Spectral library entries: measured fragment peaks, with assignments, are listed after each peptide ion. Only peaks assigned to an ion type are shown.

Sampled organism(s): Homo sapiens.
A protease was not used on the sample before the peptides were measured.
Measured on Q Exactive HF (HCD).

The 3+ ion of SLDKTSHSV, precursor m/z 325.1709
72.082; 30% imm(V)
74.061; 8% imm(T)
84.082; 29% imm(K-NH3)
86.097; 68% imm(L/I)
88.040; 4% imm(D)
110.072; 18% imm(H)
118.087; 8% y1
173.129; 100% a2
201.124; 13% b2
205.119; 17% y2
225.099; 11% SH internal
244.130; 7% DK internal
321.167; 4% y6-NH3 2+
329.681; 7% y6 2+
342.178; 8% y3
378.189; 9% y7-H2O 2+
387.193; 15% y7 2+
413.179; 4% TSHS internal
429.210; 6% y4
434.732; 4% y8-H2O 2+
443.738; 8% y8 2+
512.249; 6% y5-H2O
530.259; 13% y5
773.381; 4% y7
How sure: almost certain, 99%

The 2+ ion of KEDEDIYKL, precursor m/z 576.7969
84.045; 9% imm(E-H2O)
84.082; 100% imm(K-NH3)
86.097; 59% imm(L/I)
101.108; 7% a1
102.056; 9% imm(E)
132.102; 15% y1
136.076; 35% imm(Y)
240.135; 9% b2-H2O
243.171; 5% y2-NH3
258.145; 4% b2
260.198; 26% y2
360.105; 7% DED internal
423.261; 7% y3
473.190; 4% DEDI internal
568.285; 4% prec-NH3 2+
599.233; 5% b5-H2O
600.216; 4% b5-NH3
617.244; 11% b5
702.331; 4% a6
730.328; 12% b6
865.396; 5% a7
893.391; 11% b7
895.442; 4% y7
1024.482; 4% y8
How sure: almost certain, 99%

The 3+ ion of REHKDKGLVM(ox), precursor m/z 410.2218
86.097; 19% imm(L/I)
102.056; 8% imm(E)
110.072; 21% imm(H)
112.088; 5% imm(R-NH3)
166.054; 100% y1
201.124; 9% y2-CH4SO
212.110; 8% b3 2+
265.123; 10% y2
276.157; 25% b4 2+
286.153; 18% b2
333.671; 6% b5 2+
388.889; 57% prec-CH4SO 3+
395.217; 8% a3
397.721; 10% b6 2+
417.223; 12% b7-H2O 2+
423.212; 23% b3
426.229; 12% b7 2+
473.766; 5% b8-H2O 2+
482.772; 38% b8 2+
499.327; 6% y5-CH4SO
523.797; 7% b9-NH3 2+
532.306; 43% b9 2+
614.352; 5% y6-CH4SO
678.353; 6% y6
How sure: almost certain, 99%

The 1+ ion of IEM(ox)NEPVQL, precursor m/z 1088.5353
86.097; 6% imm(L/I)
101.072; 5% imm(Q)
169.134; 13% PV-CO internal
197.129; 17% PV internal
228.135; 7% VQ internal
242.151; 25% y2-H2O
243.135; 30% b2
244.094; 17% NE internal
259.076; 4% EM(ox)-H2O internal
260.161; 53% y2
262.086; 25% M(ox)N internal
277.086; 7% EM(ox) internal
325.188; 56% PVQ internal
326.172; 4% b3-CH4SO
341.147; 5% NEP internal
359.230; 5% y3
373.119; 10% EM(ox)N-H2O internal
390.170; 15% b3
391.129; 42% EM(ox)N internal
438.272; 6% y4-H2O
439.256; 13% y4-NH3
440.217; 4% b4-CH4SO
456.283; 100% y4
476.219; 4% a4
487.188; 5% b4-NH3
488.182; 4% M(ox)NEP internal
504.214; 15% b4
520.173; 17% EM(ox)NE internal
569.259; 15% b5-CH4SO
585.328; 3% y5
605.261; 9% a5
615.245; 5% b5-H2O
616.230; 11% b5-NH3
633.256; 47% b5
730.308; 3% b6
765.378; 4% b7-CH4SO
829.378; 10% b7
957.439; 3% b8
How sure: almost certain, 99%

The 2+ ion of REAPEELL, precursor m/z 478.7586
70.066; 15% imm(P)
84.045; 3% imm(E-H2O)
86.097; 100% imm(L/I)
102.056; 13% imm(E)
132.102; 29% y1
173.093; 2% EA-CO internal
201.088; 3% EA internal
215.140; 2% EL-CO internal
227.625; 3% b4 2+
243.135; 1% EL internal
245.187; 8% y2
286.153; 1% b2
292.146; 2% b5 2+
329.194; 1% a3
356.146; 2% PEE internal
357.189; 9% b3
555.292; 1% a5
583.285; 13% b5
684.334; 8% a6
712.328; 42% b6
797.416; 4% a7
825.413; 6% b7
How sure: highly likely, 95%